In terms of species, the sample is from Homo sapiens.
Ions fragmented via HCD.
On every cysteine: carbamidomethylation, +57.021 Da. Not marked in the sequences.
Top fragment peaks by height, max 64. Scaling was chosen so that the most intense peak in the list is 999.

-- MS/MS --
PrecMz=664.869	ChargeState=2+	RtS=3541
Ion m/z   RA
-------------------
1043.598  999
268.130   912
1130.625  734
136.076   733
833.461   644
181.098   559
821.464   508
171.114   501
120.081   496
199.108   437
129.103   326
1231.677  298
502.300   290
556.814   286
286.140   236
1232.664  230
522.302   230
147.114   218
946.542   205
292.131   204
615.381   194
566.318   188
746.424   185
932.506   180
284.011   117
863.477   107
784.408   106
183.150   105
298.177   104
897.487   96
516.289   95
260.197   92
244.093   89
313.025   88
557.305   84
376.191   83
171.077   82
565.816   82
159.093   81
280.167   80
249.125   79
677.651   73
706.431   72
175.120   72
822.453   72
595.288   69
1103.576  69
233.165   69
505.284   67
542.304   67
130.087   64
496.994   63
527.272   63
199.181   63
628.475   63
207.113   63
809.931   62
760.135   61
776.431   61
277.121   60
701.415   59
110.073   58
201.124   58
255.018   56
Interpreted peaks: 129.103 -> y1-H2O, 130.087 -> y1-NH3, 147.114 -> y1, 171.114 -> a2, 181.098 -> b2-H2O, 199.108 -> b2, 201.124 -> int. LS, 260.197 -> y2, 268.130 -> b3-H2O, 280.167 -> int. SPL-H2O, 286.140 -> b3, 298.177 -> int. SPL, 502.300 -> y4, 522.302 -> y9++, 542.304 -> int. PLSMI, 556.814 -> y10-H2O++, 557.305 -> y10-NH3++, 565.816 -> y10++, 615.381 -> y5, 746.424 -> y6, 833.461 -> y7, 946.542 -> y8, 1043.598 -> y9, 1130.625 -> y10, 1231.677 -> y11
Shortlist:
- PTSPLSMINQIK (prob. 99%)
Calculated mass: 1327.7170 Da
Backbone bonds with an ion: 10 of 11
Protein match: Sorting nexin-7 (SNX7, Q9UNH6)
Protein positions: 11-22
Taxon: Homo sapiens
Order taken from the database: N9-Q10